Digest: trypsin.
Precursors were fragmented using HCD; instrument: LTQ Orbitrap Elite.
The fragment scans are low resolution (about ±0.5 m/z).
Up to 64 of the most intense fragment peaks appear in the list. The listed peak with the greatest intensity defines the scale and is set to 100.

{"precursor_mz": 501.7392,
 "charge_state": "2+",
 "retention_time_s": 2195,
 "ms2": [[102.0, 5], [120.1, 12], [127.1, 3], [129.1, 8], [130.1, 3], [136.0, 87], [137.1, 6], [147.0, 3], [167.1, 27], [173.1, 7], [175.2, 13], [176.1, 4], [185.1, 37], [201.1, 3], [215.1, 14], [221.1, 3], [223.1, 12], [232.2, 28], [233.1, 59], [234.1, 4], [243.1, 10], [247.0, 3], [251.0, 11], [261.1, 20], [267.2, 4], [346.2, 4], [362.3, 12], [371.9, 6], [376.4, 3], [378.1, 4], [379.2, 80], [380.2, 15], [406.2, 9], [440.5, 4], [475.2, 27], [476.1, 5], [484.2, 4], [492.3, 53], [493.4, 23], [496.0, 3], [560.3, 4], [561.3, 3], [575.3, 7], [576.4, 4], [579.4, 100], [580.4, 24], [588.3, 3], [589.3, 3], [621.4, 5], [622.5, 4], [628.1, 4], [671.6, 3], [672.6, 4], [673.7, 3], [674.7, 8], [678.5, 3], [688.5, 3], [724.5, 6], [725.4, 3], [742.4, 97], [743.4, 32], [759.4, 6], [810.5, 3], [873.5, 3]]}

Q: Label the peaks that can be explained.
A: {"y1+ +R": 175.2, "y2+ +G": 232.2, "y3+ +F": 379.2, "y4+ +I": 492.3, "y5+ +S": 579.4, "y6+ +Y": 742.4, "y7+ +M": 873.5, "b2+ +EM": 261.1, "y2-NH3+": 215.1, "y4-NH3+": 475.2, "y6-H2O+": 724.5, "b2-H2O+": 243.1, "b3-H2O+": 406.2, "b7-H2O+": 810.5, "a1+": 102.0, "a2+": 233.1, "immonium F": 120.1, "immonium Y": 136.0, "y3+ isotope": 380.2, "y4-NH3+ isotope": 476.1, "y4+ isotope": 493.4, "y5+ isotope": 580.4, "y6+ isotope": 743.4}

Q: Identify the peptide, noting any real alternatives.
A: EMYSIFGR - very high, 99%

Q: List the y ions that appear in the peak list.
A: y1, y2, y3, y4, y5, y6 and y7.

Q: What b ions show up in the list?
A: b2.

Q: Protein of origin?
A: Pyrrolo-quinoline quinone (Ccel_2463, B8I627, Ruminiclostridium cellulolyticum), residues 301 to 308.